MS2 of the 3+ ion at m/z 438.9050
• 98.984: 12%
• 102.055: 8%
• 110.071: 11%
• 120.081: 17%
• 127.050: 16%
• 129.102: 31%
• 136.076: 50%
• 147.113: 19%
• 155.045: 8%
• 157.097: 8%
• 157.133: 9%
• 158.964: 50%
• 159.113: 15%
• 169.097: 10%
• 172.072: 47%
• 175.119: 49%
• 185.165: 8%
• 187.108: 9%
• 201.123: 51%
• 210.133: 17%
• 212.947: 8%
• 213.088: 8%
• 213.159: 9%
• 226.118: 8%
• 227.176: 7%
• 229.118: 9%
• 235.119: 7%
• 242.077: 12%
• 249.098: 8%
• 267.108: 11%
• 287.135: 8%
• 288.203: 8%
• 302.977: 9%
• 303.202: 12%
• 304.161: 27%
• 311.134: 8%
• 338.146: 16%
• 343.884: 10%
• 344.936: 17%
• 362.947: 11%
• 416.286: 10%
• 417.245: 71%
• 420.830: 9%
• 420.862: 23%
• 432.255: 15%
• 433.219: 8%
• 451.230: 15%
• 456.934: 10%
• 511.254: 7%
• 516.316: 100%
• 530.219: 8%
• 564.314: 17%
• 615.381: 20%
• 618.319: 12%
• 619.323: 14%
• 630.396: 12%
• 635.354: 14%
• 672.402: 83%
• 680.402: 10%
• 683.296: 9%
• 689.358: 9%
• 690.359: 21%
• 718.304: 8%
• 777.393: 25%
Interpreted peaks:
| m/z | ion |
|---|---|
| 175.119 | y1 +R |
| 304.161 | y2 +E |
| 417.245 | y3 +I |
| 516.316 | y4 +V |
| 615.381 | y5 +V |
| 672.402 | y6 +G |
| 172.072 | b2 +GN |
| 530.219 | b6 |
| 287.135 | y2-17 |
| 155.045 | b2-17 |
| 311.134 | b4-17 |
| 683.296 | b8-17 |
| 102.055 | immonium E |
Peptide matches:
1. GNVGSDIGVVIER - high
Formula: C55H95N17O20 | Theoretical neutral mass: 1313.6939 Da | Bond coverage: 8 of 12 | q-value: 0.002 | Protein match: Uncharacterized protein (NCAV_1102, A0A2K5ARP8) | Observed mass: 1313.693 Da | Residues whose order the peaks leave open: G1-N2, V3-D6

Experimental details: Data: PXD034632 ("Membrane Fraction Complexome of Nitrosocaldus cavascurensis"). The material is from Candidatus Nitrosocaldus cavascurensis. Recorded for this sample: material: cell membrane fraction; medium: freshwater medium with 1 mM ammonium chloride and 1 mM pyruvate; setting: bioreactor batch culture at 68 °C, pH 7.0; extract: n-dodecyl-beta-D-maltoside solubilized membrane proteins, blue-native PAGE gel bands. For digestion, trypsin was used. Analysis was carried out on Q Exactive HF. Note that fragments of known charge are reported as if singly charged.